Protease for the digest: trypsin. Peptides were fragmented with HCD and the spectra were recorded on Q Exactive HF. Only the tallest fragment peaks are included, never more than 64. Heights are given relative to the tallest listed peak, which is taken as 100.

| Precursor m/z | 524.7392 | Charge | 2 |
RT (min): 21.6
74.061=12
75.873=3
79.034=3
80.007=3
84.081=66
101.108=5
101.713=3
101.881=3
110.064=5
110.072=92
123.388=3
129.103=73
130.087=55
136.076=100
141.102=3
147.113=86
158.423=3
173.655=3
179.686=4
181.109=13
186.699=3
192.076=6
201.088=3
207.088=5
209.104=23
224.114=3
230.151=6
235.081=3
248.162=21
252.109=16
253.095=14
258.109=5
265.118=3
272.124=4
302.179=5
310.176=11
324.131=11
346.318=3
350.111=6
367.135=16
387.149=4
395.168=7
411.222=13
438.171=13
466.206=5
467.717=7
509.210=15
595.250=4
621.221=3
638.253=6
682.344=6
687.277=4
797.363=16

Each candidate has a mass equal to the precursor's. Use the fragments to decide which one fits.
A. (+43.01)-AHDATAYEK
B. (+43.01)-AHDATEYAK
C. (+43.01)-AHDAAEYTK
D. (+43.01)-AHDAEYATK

(+43.01)-AHDAAEYTK, choice C. Matched b and y ion counts: 7 for A, 7 for B, 11 for C and 8 for D.

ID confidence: strong
Peaks accounted for:
ion	m/z
imm T	74.061
imm K-NH3	84.081
imm K	101.108
imm H	110.072
y1-H2O	129.103
y1-NH3	130.087
imm Y	136.076
y1	147.113
int AE	201.088
a2	224.114
y2-H2O	230.151
y2	248.162
b2	252.109
int HD	253.095
int DAA	258.109
int YT	265.118
int AAE	272.124
int HDA	324.131
b3	367.135
int DAAE	387.149
int HDAA	395.168
y3	411.222
b4	438.171
y8^2+	467.717
b5	509.210
b6	638.253
y6	682.344
y7	797.363